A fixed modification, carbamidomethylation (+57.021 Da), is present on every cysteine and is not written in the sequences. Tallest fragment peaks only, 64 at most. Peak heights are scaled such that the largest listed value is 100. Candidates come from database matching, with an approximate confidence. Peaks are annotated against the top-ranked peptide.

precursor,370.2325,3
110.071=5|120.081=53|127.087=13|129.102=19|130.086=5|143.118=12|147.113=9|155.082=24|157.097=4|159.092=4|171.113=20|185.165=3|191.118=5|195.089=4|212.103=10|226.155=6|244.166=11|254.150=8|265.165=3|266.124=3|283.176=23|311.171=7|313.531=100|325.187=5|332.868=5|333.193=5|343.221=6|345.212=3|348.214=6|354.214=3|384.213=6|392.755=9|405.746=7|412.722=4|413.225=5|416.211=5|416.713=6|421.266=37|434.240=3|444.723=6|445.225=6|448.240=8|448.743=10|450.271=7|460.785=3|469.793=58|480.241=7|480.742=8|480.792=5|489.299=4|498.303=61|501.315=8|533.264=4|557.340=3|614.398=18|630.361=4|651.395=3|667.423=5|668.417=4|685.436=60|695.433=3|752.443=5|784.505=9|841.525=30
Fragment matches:
* 147.113 = y1
* 244.166 = y2
* 345.212 = y3
* 501.315 = y4
* 614.398 = y5
* 685.436 = y6
* 343.221 = y6++
* 784.505 = y7
* 392.755 = y7++
* 841.525 = y8
* 421.266 = y8++
* 469.793 = y9++
* 313.531 = y9+++
* 498.303 = y10++
* 171.113 = b2
* 325.187 = b4
* 129.102 = y1-H2O
* 130.086 = y1-NH3
* 226.155 = y2-H2O
* 667.423 = y6-H2O
* 460.785 = y9-H2O++
* 489.299 = y10-H2O++
* 143.118 = a2
* 127.087 = internal-GP-CO
* 155.082 = internal-GP
* 157.097 = internal-GV
* 212.103 = internal-GPG
* 254.150 = internal-PGV
* 311.171 = internal-GPGV
Best hit: LGPGVALRTPK
ID confidence: 0.99
Backbone bonds with an ion: 10 of 10 | Observed mass: 1107.676 Da | Residues whose order the peaks leave open: none

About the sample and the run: Recorded for this sample: run type: standard. Fragmentation technique: HCD. Source: synthetic peptides.